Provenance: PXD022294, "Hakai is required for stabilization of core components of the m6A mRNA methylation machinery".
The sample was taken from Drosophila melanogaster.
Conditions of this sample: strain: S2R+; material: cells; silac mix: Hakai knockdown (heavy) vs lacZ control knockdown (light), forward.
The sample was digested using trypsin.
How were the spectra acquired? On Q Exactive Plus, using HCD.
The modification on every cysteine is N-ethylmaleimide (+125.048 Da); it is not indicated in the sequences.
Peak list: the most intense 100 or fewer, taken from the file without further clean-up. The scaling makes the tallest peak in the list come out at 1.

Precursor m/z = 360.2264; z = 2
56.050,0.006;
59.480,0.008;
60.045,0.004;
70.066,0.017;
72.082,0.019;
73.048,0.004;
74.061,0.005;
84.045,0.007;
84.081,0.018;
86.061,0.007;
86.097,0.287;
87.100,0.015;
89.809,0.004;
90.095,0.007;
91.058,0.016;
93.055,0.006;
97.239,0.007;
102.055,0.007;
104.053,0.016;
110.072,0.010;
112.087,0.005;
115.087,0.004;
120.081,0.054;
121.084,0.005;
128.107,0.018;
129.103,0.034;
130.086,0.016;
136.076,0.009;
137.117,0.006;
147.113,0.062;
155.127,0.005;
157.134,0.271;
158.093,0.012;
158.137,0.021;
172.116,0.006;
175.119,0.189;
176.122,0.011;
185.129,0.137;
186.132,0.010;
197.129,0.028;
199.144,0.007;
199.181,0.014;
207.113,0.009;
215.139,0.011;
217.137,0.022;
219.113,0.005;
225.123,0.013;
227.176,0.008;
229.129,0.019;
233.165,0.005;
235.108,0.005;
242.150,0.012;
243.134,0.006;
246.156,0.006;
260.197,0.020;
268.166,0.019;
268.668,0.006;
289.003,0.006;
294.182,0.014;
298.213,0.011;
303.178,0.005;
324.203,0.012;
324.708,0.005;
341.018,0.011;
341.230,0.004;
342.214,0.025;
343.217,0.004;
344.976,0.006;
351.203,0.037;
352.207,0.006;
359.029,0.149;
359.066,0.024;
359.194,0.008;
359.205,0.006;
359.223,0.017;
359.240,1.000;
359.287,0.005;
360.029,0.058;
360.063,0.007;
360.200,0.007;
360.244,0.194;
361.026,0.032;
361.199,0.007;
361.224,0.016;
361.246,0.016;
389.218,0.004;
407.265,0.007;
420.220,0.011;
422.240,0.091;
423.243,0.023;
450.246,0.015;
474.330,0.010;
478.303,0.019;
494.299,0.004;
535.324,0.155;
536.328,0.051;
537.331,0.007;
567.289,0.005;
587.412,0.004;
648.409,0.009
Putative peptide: ALLAGFK - 80%; alternatively ALIAGFK - 20%
I/L variants: identical fragment masses.
Precursor neutral mass: 718.438 Da
Fragment assignments for the first candidate:
84.08 → Imm-K-NH3
86.10 → Imm-L/I
87.10 → Imm-L/I iso1
120.08 → Imm-F
121.08 → Imm-F iso1
129.10 → y1-H2O
130.09 → y1-NH3
147.11 → y1
157.13 → a2
158.14 → a2 iso1
185.13 → b2
186.13 → b2 iso1
199.18 → int. LL-CO
227.18 → int. LL
242.15 → int. LAG
268.17 → y5(2+)
268.67 → y5(2+) iso1
294.18 → y2
298.21 → b3
351.20 → y3
352.21 → y3 iso1
389.22 → int. LAGF
422.24 → y4
423.24 → y4 iso1
535.32 → y5
536.33 → y5 iso1
537.33 → y5 iso2
648.41 → y6